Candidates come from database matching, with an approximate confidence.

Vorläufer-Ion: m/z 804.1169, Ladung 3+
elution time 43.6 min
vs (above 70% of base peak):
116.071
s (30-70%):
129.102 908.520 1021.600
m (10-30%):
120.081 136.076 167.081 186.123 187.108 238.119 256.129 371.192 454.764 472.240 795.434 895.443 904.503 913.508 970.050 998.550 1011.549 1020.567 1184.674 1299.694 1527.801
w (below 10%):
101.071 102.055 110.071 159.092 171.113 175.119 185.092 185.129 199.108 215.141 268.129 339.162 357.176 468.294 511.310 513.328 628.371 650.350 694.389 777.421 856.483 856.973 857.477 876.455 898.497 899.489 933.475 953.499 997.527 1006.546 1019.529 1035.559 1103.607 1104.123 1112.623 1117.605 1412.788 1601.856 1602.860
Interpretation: TPRLPETLLYDLDGKLITPSAP
Est. probability: 0.99
Mods: none
Bonds covered: 16 of 21
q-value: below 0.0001
Taxon: Akkermansia muciniphila
Order taken from the database: T1-P2, R3-L4, P5-E6, G14-K15, P19-S20
Assignments: 116.071 = y1, 187.108 = y2, 371.192 = y4, 472.240 = y5, 998.550 = y10, 199.108 = b2, 468.294 = b4, 694.389 = b6, 795.434 = b7, 908.520 = b8, 454.764 = b8^2, 1021.600 = b9, 511.310 = b9^2, 1184.674 = b10, 1299.694 = b11, 650.350 = b11^2, 1412.788 = b12, 1527.801 = b13, 856.973 = b15^2, 913.508 = b16^2, 970.050 = b17^2, 1020.567 = b18^2, 1112.623 = b20^2, 256.129 = y3-H2O, 777.421 = b7-H2O, 904.503 = b16-H2O^2, 1103.607 = b20-H2O^2, 171.113 = a2, 167.081 = internal PS-H2O, 185.092 = internal PS, 186.123 = internal GK, 215.141 = internal TL, 357.176 = internal TPSA, 102.055 = imm E, 136.076 = imm Y, 857.477 = b15^2+i

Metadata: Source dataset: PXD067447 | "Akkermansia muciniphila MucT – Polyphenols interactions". Sample from Akkermansia muciniphila ATCC BAA-835. Sample details: strain: MucT (ATCC BAA-835); material: cells; medium: basal medium; treatment: vehicle control; time: 21 h. Peptides were generated by digestion with trypsin. The mass spectrometer used was Orbitrap Exploris 480, with HCD as the fragmentation method.